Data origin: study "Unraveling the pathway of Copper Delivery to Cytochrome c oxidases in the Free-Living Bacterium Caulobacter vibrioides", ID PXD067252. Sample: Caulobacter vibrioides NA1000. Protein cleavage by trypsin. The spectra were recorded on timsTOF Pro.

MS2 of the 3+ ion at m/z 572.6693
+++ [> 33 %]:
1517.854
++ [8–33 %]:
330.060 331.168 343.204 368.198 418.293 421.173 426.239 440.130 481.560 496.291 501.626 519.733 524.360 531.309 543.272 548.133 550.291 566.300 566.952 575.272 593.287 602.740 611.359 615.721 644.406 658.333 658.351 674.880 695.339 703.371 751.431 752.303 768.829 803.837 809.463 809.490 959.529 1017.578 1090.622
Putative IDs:
* VVGIEKDFAIIDVGLK (highly likely)
Modifications: none | Formula: C80H134N18O23 | Monoisotopic mass: 1714.9869 Da | Precursor error: -0.5 ppm | Explained intensity: 29% | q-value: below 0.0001 | Taxon: Caulobacter vibrioides | Order not fixed by the main ion series: G3-K6, D7-A9, D12-K16
Peak labels:
mz,ion
531.31,y5
644.41,y6
959.53,b9
1090.62,y10
1517.85,y14